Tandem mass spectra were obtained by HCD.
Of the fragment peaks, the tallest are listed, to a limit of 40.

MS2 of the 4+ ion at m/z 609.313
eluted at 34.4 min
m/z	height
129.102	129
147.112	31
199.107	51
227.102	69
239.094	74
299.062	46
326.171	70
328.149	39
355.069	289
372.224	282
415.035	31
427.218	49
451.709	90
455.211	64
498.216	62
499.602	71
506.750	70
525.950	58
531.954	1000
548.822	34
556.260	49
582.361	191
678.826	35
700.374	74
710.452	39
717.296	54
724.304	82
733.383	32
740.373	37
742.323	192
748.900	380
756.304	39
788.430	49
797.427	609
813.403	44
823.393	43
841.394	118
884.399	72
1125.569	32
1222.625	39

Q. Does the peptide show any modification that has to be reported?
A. None.

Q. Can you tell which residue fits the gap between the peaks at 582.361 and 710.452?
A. Gap: 128.091 | Match: lysine (K) | Residue mass: 128.095

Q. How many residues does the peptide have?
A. Its length is 23 residues.

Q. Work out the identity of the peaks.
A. 129.102 (y1-H2O), 147.112 (y1), 199.107 (b2), 227.102 (PE internal), 326.171 (PEV internal), 328.149 (b3), 372.224 (y4), 427.218 (b4), 455.211 (PEVE internal), 498.216 (PPTSD internal), 499.602 (y14^3), 531.954 (y15^3), 548.822 (y10^2), 556.260 (b5), 582.361 (y6), 700.374 (y13^2), 710.452 (y7), 742.323 (b7), 748.900 (y14^2), 797.427 (y15^2), 813.403 (a8), 841.394 (b8)

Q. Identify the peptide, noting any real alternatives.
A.
* TPEVEEGVPPTSDEEKKPIPGAK, 99%